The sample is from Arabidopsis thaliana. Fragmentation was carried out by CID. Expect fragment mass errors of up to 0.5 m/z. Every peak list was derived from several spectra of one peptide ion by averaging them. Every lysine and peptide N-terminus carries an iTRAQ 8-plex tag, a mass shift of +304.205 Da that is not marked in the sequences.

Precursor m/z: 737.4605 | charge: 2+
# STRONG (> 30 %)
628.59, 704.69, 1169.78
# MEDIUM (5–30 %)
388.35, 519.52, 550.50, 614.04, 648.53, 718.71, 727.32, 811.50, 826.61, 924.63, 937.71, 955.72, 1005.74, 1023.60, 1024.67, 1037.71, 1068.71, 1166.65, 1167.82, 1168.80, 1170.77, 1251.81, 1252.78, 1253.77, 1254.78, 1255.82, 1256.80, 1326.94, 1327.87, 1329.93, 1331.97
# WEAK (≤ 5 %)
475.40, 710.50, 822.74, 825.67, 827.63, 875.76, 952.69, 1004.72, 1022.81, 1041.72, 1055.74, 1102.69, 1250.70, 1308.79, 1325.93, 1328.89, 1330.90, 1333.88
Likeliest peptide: TIEYLVK
P(correct): 0.99
Mods: only the fixed ones
Formula: C55[13C]14H116N14[15N]2O18
Calculated mass: 1472.9064 Da
Matched intensity: 22%
Cleavages seen: 6 of 6
Organism: Arabidopsis thaliana
Assigned peaks: {"y2": 550.50, "y4": 826.61, "y5": 955.72, "y6": 1068.71, "b2": 519.52, "b3": 648.53, "b4": 811.50, "b5": 924.63, "b6": 1023.60, "y5-H2O": 937.71, "b6-H2O": 1005.74, "y4 M+1": 827.63, "b6 M+1": 1024.67}